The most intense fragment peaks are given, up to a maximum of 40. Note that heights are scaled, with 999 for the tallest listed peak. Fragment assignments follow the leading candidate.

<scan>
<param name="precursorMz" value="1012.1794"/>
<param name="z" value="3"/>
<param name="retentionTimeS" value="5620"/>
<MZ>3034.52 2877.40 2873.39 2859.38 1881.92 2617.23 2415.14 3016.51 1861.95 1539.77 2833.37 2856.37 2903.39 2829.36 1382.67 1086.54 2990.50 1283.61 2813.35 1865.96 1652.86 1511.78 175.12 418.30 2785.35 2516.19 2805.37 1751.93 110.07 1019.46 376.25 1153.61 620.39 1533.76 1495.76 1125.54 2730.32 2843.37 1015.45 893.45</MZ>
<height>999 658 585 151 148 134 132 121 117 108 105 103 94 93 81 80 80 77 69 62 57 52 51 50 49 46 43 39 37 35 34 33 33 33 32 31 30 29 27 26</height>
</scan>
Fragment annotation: none made
Likeliest peptide: unknown
Precursor neutral mass: 3033.516 Da

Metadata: The sample was sourced from Rattus norvegicus. Sample conditions: material: hippocampus; time: aged (70 weeks old at start); tmt mix: ethanol gavage and water gavage rats; fraction: 18. Proteins were subjected to digestion with trypsin. Source instrument: Q Exactive HF.